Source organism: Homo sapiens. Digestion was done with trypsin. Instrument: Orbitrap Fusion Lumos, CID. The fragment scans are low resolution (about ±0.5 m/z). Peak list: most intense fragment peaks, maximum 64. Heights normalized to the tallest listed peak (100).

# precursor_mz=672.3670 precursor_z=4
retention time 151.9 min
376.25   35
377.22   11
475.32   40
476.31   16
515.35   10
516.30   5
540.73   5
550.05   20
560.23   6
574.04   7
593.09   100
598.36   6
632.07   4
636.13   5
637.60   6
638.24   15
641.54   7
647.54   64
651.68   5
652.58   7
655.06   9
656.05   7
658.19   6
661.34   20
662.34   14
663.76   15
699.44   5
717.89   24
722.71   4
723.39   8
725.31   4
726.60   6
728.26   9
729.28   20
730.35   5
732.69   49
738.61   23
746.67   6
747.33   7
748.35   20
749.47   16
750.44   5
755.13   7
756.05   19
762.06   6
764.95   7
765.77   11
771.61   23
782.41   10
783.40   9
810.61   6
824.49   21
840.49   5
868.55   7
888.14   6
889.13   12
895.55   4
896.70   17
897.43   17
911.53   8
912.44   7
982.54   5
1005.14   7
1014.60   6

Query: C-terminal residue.
The residue is lysine (K).

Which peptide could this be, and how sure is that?
- [TMT6plex]-DGLPLGIGGHYSLHEYSWVK[TMT6plex] (confidence 99%)

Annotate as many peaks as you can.
593.09 b15 3+ | 475.32 y2 | 376.25 y1 | 748.35 y4 | 661.34 y3 | 896.70 y13 2+ | 476.31 y2 M+1 | 377.22 y1 M+1 | 782.41 b6 | 515.35 b3 | 911.53 y5 | 725.31 b5 | 895.55 b7